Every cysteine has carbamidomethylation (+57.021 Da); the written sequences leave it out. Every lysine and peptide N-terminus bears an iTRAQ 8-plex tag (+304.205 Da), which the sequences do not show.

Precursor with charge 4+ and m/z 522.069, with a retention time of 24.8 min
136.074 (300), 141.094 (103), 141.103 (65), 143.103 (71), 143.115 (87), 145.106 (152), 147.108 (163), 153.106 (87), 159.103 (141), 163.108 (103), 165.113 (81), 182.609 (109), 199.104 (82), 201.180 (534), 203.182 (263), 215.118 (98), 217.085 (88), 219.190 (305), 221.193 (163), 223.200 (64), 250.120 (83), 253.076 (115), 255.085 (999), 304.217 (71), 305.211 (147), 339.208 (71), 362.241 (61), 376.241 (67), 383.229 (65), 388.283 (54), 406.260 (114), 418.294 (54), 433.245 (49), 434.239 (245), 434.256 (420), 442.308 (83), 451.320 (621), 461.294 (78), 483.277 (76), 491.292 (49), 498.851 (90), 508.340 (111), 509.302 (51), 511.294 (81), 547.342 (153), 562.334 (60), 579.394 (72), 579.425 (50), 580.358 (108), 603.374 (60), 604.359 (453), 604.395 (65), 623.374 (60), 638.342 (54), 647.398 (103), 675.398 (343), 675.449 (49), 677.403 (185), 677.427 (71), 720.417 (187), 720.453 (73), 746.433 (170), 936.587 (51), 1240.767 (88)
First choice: EIGAAVDELKK
Probability correct: 99%
Modifications: only the fixed ones; Chemical formula: C72[13C]21H161N22[15N]3O27; Calculated mass: 2084.2609 Da; Explained intensity: 30%; Bond coverage: 9 of 10; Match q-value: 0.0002; Residues whose order the peaks leave open: D7-E8
Marked peaks: 305.21 tag ion, 406.26 a1, 434.26 b1, 442.31 y2++, 451.32 y1, 498.85 y3++, 547.34 b2, 604.36 b3, 647.40 a4, 675.40 b4, 746.43 b5, 1240.77 y5

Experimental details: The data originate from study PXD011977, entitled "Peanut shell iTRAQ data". The sample derives from Arachis hypogaea. The sample: run type: fraction series; material: shell; extract: high-pH reversed-phase peptide fraction; itraq channels: mixed treatment conditions. The protease here was trypsin. Data were collected on TripleTOF 5600.